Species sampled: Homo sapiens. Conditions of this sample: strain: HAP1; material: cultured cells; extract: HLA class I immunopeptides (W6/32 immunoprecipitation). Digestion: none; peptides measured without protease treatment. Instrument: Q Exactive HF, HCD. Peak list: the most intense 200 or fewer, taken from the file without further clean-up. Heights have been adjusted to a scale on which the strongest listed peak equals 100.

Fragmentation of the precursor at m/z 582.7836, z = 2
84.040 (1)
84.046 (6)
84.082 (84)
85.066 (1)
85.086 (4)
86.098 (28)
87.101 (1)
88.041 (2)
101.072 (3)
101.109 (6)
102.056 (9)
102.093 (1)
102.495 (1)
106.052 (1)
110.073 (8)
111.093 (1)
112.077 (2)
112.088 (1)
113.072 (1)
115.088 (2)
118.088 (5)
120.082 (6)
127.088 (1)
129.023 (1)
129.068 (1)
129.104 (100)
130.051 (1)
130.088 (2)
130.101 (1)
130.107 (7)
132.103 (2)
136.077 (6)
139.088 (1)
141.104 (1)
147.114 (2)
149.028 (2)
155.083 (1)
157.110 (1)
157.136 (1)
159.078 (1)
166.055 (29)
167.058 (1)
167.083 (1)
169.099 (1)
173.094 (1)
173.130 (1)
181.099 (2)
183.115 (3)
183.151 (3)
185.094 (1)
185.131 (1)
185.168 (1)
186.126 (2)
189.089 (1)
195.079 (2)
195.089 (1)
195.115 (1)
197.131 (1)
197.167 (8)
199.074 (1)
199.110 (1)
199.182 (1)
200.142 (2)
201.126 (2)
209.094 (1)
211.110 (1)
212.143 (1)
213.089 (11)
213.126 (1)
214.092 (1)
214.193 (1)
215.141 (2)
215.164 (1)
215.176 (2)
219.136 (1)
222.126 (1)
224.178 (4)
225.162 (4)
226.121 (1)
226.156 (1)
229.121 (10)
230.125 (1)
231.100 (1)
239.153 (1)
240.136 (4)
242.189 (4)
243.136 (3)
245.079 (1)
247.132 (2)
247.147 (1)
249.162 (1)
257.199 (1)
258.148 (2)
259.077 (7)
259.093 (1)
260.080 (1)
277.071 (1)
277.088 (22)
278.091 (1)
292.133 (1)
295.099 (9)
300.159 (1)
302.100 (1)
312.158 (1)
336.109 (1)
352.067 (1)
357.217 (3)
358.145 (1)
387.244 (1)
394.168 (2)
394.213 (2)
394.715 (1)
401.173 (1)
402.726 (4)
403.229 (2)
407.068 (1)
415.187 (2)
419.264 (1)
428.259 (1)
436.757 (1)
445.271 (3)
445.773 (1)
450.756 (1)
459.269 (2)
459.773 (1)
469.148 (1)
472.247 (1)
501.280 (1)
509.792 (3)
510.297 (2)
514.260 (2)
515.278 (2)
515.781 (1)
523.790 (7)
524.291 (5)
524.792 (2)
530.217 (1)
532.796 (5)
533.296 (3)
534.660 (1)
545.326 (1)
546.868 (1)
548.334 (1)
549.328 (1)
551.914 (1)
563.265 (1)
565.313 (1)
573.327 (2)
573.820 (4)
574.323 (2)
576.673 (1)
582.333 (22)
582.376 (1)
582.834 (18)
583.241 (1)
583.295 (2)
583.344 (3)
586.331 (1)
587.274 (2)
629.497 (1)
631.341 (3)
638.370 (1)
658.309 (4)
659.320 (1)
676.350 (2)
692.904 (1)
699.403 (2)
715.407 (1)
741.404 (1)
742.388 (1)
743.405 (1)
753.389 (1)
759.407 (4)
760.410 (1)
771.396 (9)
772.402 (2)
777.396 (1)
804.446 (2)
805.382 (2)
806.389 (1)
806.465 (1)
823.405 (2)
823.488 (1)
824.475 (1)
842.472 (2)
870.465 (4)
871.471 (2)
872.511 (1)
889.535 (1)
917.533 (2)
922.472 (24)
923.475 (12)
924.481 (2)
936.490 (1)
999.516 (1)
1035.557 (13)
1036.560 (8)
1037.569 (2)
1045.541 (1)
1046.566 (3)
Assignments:
- E-H2O immonium, 84.046
- K-NH3 immonium, 84.082
- K-NH3 immonium iso1, 85.086
- L/I immonium, 86.098
- L/I immonium iso1, 87.101
- D immonium, 88.041
- a_1, 101.109
- E immonium, 102.056
- y_1, 166.055
- y_1 iso1, 167.058
- y_2-CH4SO, 231.100
- b_2-H2O, 240.136
- b_2, 258.148
- y_2-H2O, 277.088
- y_2-H2O iso1, 278.091
- y_2, 295.099
- int DAL, 300.159
- int DDA, 302.100
- b_3, 357.217
- y_3, 394.168
- int VDDA, 401.173
- int DDAL, 415.187
- b_4, 472.247
- b_5, 587.274
- b_6, 658.309
- b_6 iso1, 659.320
- a_7, 743.405
- b_7-H2O, 753.389
- b_7, 771.396
- b_7 iso1, 772.402
- a_8, 842.472
- b_8, 870.465
- b_8 iso1, 871.471
- b_9, 999.516
Leading candidate: KEVDDALVEM[+15.9949]
Estimated probability: 99%
Mods: oxidation on M10; Molecular formula: C48H81N11O20S; Calculated mass: 1163.5380 Da; From protein: RNA N(6)-adenosine-methyltransferase METTL16 (METTL16, Q86W50); Protein positions: 524-533; Stretches of unproven order: K1-E2
Likely also present: KLYQRDLEV/2 at m/z 582.33, with y_1 118.088, b_2 242.189, y_2 247.132, y_5 631.341, y_6 759.407, b_6 804.446, b_7 917.533, y_7 922.472, y_8 1035.557, b_8 1046.566